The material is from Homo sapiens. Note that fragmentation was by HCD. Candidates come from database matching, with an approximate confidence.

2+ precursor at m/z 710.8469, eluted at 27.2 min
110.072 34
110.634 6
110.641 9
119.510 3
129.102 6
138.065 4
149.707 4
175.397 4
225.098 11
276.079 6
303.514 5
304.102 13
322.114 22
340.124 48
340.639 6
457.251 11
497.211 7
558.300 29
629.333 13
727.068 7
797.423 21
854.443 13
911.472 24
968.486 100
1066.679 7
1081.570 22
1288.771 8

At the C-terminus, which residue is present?
Arginine, R.

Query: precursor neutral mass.
1419.679 Da, i.e. (m/z − 1.00728) × 2.

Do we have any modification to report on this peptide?
None.

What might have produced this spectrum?
DSHLGGGPAATAGGPR (99%)

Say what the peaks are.
ion	m/z
imm. H	110.072
int SH	225.098
b3-H2O	322.114
b3	340.124
y5	457.251
y6	558.300
y7	629.333
y9	797.423
y10	854.443
y11	911.472
y12	968.486
y13	1081.570

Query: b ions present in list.
b3.

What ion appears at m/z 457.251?
Ion: y5. m/z: 457.251. Corresponds to the last 5 residues (AGGPR), charge 1+.